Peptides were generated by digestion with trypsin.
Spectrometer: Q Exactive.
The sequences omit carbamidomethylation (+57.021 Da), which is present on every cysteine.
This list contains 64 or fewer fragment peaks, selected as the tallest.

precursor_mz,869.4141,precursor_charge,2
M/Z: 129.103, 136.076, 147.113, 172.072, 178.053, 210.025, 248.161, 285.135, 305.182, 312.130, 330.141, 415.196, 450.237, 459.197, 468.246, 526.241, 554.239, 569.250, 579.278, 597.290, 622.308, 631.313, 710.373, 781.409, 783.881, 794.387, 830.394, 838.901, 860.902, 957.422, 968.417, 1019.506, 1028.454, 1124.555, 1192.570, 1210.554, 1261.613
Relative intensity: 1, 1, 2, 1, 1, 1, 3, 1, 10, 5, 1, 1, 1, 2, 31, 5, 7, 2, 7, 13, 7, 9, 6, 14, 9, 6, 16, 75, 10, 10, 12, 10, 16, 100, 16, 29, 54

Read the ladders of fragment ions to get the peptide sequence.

The uncharged mass of the precursor at m/z 869.4141 (2+) is 1736.814 Da.

The y ions, taken from the C-terminus, build up from water plus a proton (19.018):
y1 147.113: +128.095 = K
y2 248.161: +101.048 = T
y3 305.182: +57.021 = G
y4 468.246: +163.064 = Y
y5 597.290: +129.044 = E
y6 710.373: +113.083 = L/I
y7 781.409: +71.036 = A
y? 1124.555: +343.146 = an open gap
y? 1261.613: +137.058 = H
Whole peptide (MH+) minus the last y ion: 476.21 = an open gap

b ions, from the N-terminus, starting at a proton (1.007):
b? 172.072: +171.065 = a gap (could be G + N, in either order)
b? 330.141: +158.069 = a gap (could be A + S, or G + T, in either order)
b? 957.422: +627.281 = an open gap
b? 1028.454: +71.032 = A

From b 330.141, y 1261.613 and the neutral mass: 147.07 = F

Combined: (171.065 Da)(158.069 Da)FH(343.146 Da)ALEYGTK. These steps give only the mass of each gap. Any L could be I.

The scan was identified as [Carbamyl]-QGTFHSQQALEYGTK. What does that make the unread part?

The gap of 171.065 is [Carbamyl]-Q, calculated 171.064.
The gap of 158.069 is GT, calculated 158.069.
The gap of 343.146 is SQQ, calculated 343.149.
Total: 1736.812 Da calculated, 1736.814 Da from the precursor.

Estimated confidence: probable
Marked peaks:
y1 147.113
y2 248.161
y3 305.182
y4 468.246
y5 597.290
y6 710.373
y7 781.409
y10 1124.555
y11 1261.613
y11^2 631.313
y14^2 783.881
b1 172.072
b3 330.141
b8 957.422
b9 1028.454
y1-H2O 129.103
y4-H2O 450.237
y5-H2O 579.278
y11-H2O^2 622.308
b3-H2O 312.130
b4-H2O 459.197
parent-NH3^2 860.902
internal-FH 285.135
internal-SQQA 415.196
immonium Y 136.076